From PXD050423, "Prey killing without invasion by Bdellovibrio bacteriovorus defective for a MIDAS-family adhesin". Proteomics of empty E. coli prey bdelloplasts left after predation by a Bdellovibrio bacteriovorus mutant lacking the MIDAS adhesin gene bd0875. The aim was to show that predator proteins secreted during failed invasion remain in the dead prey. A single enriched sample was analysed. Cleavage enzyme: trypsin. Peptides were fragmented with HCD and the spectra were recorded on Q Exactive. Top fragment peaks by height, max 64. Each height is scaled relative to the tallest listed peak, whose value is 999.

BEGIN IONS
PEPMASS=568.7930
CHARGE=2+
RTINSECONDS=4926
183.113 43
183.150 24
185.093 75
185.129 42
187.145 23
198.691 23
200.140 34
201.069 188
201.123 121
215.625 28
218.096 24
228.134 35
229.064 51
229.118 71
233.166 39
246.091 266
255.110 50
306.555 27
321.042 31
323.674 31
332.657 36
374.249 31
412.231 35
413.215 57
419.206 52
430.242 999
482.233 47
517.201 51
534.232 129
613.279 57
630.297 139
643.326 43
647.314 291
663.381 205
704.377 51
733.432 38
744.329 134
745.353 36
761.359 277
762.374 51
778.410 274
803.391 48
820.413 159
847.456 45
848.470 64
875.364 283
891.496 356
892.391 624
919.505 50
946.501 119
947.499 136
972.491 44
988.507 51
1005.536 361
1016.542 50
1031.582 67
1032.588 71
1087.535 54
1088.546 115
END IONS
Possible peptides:
#1 MNLDRFDLL - 0.99
Elemental formula: C50H81N13O15S | Theoretical neutral mass: 1135.5696 Da | Bonds covered: 6 of 8 | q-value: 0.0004 | Specificity: one end was not made by the enzyme | Stretches of unproven order: F6-D7
Labelled peaks: 218.096 a2, 229.064 b2-NH3, 246.091 b2, 419.206 DRF internal, 534.232 DRFD internal, 613.279 b5-NH3, 630.297 b5, 663.381 y5, 778.410 y6, 875.364 b7-NH3, 891.496 y7, 892.391 b7, 988.507 y8-NH3, 1005.536 y8